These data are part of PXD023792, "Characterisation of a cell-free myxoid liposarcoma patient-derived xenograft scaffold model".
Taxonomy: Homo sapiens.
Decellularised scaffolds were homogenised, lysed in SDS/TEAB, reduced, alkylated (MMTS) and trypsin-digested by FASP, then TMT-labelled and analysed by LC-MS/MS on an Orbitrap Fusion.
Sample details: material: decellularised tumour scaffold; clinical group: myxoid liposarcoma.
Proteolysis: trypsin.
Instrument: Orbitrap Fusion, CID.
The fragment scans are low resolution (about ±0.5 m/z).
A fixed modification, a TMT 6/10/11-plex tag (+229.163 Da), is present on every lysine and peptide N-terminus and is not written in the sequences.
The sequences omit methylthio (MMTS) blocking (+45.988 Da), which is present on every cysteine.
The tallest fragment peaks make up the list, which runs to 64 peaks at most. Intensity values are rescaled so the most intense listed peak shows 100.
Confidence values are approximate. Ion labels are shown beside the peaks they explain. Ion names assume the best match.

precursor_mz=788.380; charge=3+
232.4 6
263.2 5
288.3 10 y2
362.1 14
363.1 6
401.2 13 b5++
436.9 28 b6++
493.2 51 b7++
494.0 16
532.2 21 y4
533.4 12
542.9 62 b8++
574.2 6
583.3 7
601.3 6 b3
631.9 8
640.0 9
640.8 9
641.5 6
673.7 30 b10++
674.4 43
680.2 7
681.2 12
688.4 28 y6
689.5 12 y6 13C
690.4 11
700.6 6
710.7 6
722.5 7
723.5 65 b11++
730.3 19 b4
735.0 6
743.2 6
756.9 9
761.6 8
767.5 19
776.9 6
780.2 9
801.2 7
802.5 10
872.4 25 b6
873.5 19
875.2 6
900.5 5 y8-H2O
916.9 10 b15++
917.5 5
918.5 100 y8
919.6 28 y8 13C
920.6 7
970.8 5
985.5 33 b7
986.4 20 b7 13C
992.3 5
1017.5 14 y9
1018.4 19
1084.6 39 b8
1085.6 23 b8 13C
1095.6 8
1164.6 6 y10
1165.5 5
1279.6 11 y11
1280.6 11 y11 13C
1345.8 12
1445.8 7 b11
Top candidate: DQQEAALVDM[Oxidation]VN[Deamidated]DGVEDLR
Probability correct: 0.75
Also possible: anything else (prob. 0.25)